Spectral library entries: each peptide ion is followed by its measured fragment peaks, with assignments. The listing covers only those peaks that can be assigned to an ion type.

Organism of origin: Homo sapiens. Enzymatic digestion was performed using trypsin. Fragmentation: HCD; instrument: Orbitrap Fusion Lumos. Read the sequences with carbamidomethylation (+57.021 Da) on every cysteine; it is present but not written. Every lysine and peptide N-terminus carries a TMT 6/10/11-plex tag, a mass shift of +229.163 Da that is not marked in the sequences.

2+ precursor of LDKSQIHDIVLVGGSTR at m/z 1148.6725
175.118 26 y1
230.170 68 cleaved tag
458.281 50 b2
477.242 37 y5
576.311 19 y6
689.394 30 y7
698.403 55 b8^2
698.905 60 b8^2 iso1
754.942 24 b9^2
755.446 33 b9^2 iso1
788.461 19 y8
804.480 40 b10^2
804.982 59 b10^2 iso1
815.540 20 b3
861.018 19 b11^2
901.546 100 y9
920.035 51 y15^2
1016.573 19 y10
1030.623 28 b5
1115.713 12 a6
1140.165 93 precursor-17^2
1143.712 26 b6
1153.636 22 y11
1280.768 12 b7
1395.794 56 b8
1481.811 12 y14
1482.808 20 y14 iso1
Assignment confidence: very strong

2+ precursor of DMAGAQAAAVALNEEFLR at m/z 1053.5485
175.118 55 y1
230.170 100 cleaved tag
345.197 45 b1
448.244 16 a2
476.239 32 b2
547.275 32 b3
564.312 14 y4
604.296 24 b4
675.335 28 b5
874.432 23 b7
945.458 22 b8
991.522 20 y8
1016.504 25 b9
1045.041 38 precursor-17^2
1161.636 13 y10
1162.630 15 y10 iso1
1232.656 22 y11
1303.696 28 y12
1304.696 30 y12 iso1
Assignment confidence: very strong

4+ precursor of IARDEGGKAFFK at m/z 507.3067
120.081 60 immonium F
230.170 100 cleaved tag
343.214 44 b4^2
343.255 14 b1
376.276 42 y1
407.735 17 b5^2
523.344 54 y2
606.880 46 y7^2
668.393 18 b4-17
671.403 42 y8^2
741.450 22 y4
Assignment confidence: very strong